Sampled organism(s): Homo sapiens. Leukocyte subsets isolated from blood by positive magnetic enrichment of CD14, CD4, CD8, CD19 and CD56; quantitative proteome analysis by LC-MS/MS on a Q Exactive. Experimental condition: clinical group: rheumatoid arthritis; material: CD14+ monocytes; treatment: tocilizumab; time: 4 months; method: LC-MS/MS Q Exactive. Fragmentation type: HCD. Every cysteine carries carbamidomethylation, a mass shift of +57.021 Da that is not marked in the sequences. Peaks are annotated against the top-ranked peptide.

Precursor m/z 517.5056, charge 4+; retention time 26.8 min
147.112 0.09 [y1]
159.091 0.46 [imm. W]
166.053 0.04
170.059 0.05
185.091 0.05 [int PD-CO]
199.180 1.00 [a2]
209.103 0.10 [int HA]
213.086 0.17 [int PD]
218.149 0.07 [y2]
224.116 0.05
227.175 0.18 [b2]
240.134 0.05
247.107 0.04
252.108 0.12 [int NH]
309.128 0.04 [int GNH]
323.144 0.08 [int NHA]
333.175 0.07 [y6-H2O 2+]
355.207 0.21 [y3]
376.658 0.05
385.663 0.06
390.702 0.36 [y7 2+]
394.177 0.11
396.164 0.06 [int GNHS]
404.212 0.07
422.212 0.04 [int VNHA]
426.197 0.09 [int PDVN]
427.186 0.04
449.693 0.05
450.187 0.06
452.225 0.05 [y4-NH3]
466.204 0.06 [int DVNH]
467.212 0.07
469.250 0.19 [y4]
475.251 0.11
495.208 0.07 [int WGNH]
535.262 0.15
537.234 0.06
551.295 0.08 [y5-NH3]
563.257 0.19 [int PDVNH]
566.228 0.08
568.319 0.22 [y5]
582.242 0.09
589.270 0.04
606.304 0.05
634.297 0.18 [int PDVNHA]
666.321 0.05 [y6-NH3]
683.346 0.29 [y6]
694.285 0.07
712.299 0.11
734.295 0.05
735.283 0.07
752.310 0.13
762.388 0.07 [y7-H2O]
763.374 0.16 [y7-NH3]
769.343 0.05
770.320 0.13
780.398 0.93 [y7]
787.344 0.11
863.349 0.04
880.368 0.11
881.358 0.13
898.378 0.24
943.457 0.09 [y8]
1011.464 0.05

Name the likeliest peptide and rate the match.
IIWGNHSSTQYPDVNHAK (0.99)

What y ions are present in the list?
y1, y2, y3, y4, y5, y6, y7 and y8.

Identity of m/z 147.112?
The m/z 147.112 peak is y1, meaning the last residue (K), charge 1+.

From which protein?
Malate dehydrogenase, cytoplasmic (MDH1, P40925), residues 182 to 199.